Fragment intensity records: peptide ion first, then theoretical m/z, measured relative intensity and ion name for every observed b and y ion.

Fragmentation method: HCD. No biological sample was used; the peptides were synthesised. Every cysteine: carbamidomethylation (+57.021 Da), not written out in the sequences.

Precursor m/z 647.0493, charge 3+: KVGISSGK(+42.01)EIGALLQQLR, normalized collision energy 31
```
175.119 (10) y1
288.203 (8) y2
329.206 (5) y5²⁺
385.748 (4) y6²⁺
398.276 (9) b4
400.237 (5) b8²⁺
416.262 (18) y3
464.759 (10) b9²⁺
485.308 (2) b5
506.319 (1) y9²⁺
521.301 (1) b10²⁺
544.320 (62) y4
549.811 (11) b11²⁺
585.330 (10) b12²⁺
629.362 (4) b7
641.872 (2) b13²⁺
657.404 (76) y5
770.488 (44) y6
799.467 (19) b8
826.473 (1) b16²⁺
841.525 (27) y7
898.547 (100) y8
928.510 (55) b9
1011.631 (18) y9
1041.594 (10) b10
1098.615 (7) b11
1140.674 (5) y10
1169.652 (23) b12
1282.737 (8) b13
```

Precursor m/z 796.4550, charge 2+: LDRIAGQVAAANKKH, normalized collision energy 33
```
156.077 (100) y1
284.172 (26) y2
385.219 (8) b3
412.267 (10) y3
427.248 (8) b8²⁺
462.767 (10) b9²⁺
498.285 (8) b10²⁺
526.310 (5) y4
569.341 (5) b5
597.347 (3) y5
626.362 (3) b6
654.873 (3) b13²⁺
668.384 (3) y6
682.399 (18) y13²⁺
718.920 (87) b14²⁺
739.421 (5) y7
754.421 (10) b7
838.489 (3) y8
853.489 (15) b8
924.526 (18) b9
995.563 (21) b10
1066.600 (26) b11
1180.643 (28) b12
1308.738 (36) b13
1436.833 (28) b14
```

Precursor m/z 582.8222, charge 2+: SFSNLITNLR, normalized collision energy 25
```
175.119 (7) y1
235.108 (36) b2
288.203 (5) y2
322.140 (9) b3
402.246 (12) y3
422.256 (1) y7²⁺
436.183 (7) b4
465.772 (5) y8²⁺
503.294 (80) y4
539.306 (2) y9²⁺
549.267 (25) b5
616.378 (100) y5
662.351 (5) b6
729.462 (26) y6
763.398 (1) b7
843.505 (20) y7
930.537 (58) y8
```

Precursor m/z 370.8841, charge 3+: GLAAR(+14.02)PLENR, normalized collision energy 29
```
171.113 (7) b2
175.119 (4) y1
242.150 (2) b3
289.162 (11) y2
314.674 (3) y5²⁺
399.733 (1) y6²⁺
418.204 (1) y3
435.251 (15) y7²⁺
470.770 (100) y8²⁺
531.289 (1) y4
628.341 (15) y5
```

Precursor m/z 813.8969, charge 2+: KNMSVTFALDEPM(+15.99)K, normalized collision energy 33
```
147.113 (16) y1
243.145 (20) b2
294.148 (12) y2
374.186 (18) b3
391.201 (100) y3
461.218 (8) b4
520.244 (22) y4
560.286 (24) b5
635.271 (14) y5
661.334 (10) b6
748.355 (14) y6
808.402 (12) b7
819.392 (14) y7
879.439 (14) b8
966.460 (18) y8
992.523 (8) b9
1067.508 (33) y9
1107.550 (24) b10
1166.576 (6) y10
1236.593 (22) b11
1253.608 (14) y11
1384.649 (12) y12
1498.692 (10) y13
```

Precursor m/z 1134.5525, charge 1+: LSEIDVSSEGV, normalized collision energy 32
```
118.086 (2) y1
175.108 (7) y2
201.123 (20) b2
304.150 (8) y3
330.166 (94) b3
391.182 (11) y4
443.250 (25) b4
478.214 (19) y5
558.277 (100) b5
577.283 (14) y6
657.345 (34) b6
692.310 (3) y7
744.377 (17) b7
831.409 (5) b8
960.452 (4) b9
1017.474 (3) b10
```

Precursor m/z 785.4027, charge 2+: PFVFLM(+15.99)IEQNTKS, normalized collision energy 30
```
106.050 (2) y1
234.145 (9) y2
245.128 (100) b2
335.193 (6) y3
344.197 (49) b3
449.235 (7) y4
491.265 (20) b4
577.294 (11) y5
604.349 (11) b5
706.337 (13) y6
751.385 (9) b6
819.421 (16) y7
864.469 (7) b7
966.456 (19) y8
1079.540 (16) y9
1121.570 (3) b9
1226.609 (23) y10
1325.677 (12) y11
1472.745 (3) y12
```

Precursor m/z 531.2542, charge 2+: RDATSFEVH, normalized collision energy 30
```
156.077 (44) y1
255.145 (11) y2
531.252 (100) b5
678.321 (4) b6
807.363 (31) b7
906.432 (24) b8
```

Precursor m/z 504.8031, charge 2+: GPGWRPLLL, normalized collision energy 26
```
132.102 (37) y1
155.081 (20) b2
212.103 (8) b3
245.186 (31) y2
326.172 (1) b6²⁺
382.714 (16) b7²⁺
398.182 (7) b4
439.256 (100) b8²⁺
455.323 (14) y4
476.292 (32) y8²⁺
554.283 (25) b5
611.424 (23) y5
651.336 (1) b6
764.420 (66) b7
797.503 (16) y6
854.525 (74) y7
877.504 (69) b8
```

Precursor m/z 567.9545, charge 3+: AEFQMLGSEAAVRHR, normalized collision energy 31
```
175.119 (16) y1
201.087 (23) b2
312.178 (3) y2
348.155 (4) b3
355.214 (4) y6²⁺
419.736 (2) y7²⁺
463.252 (5) y8²⁺
476.214 (3) b4
491.762 (51) y9²⁺
548.305 (62) y10²⁺
607.254 (2) b5
613.825 (100) y11²⁺
677.854 (46) y12²⁺
751.388 (61) y13²⁺
815.910 (2) y14²⁺
```

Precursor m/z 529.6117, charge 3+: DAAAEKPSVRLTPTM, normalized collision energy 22
```
150.058 (45) y1
187.071 (15) b2
251.106 (3) y2
258.108 (7) b3
329.146 (2) b4
348.159 (8) y3
501.276 (2) y9²⁺
513.272 (5) b10²⁺
620.338 (31) b12²⁺
629.845 (3) y11²⁺
665.363 (15) y12²⁺
668.865 (2) b13²⁺
700.882 (33) y13²⁺
719.388 (100) b14²⁺
1001.545 (2) y9
```

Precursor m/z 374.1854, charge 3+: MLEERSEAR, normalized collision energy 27
```
175.119 (4) y1
245.132 (2) b2
246.156 (16) y2
309.670 (5) y5²⁺
374.191 (26) y6²⁺
375.199 (2) y3
438.712 (64) y7²⁺
462.231 (4) y4
495.254 (100) y8²⁺
```

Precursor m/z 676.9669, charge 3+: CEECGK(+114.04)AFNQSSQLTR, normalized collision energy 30
```
175.119 (11) y1
276.167 (15) y2
290.081 (39) b2
389.251 (15) y3
410.220 (2) y7²⁺
419.123 (25) b3
475.179 (2) b7²⁺
517.309 (12) y4
548.713 (2) b8²⁺
579.154 (8) b4
604.341 (51) y5
605.734 (4) b9²⁺
636.175 (6) b5
669.764 (3) b10²⁺
691.373 (100) y6
725.873 (5) y12²⁺
805.889 (10) y13²⁺
819.432 (45) y7
870.410 (3) y14²⁺
878.313 (7) b6
933.475 (46) y8
934.931 (3) y15²⁺
949.350 (11) b7
1080.543 (22) y9
1096.419 (6) b8
1151.580 (20) y10
```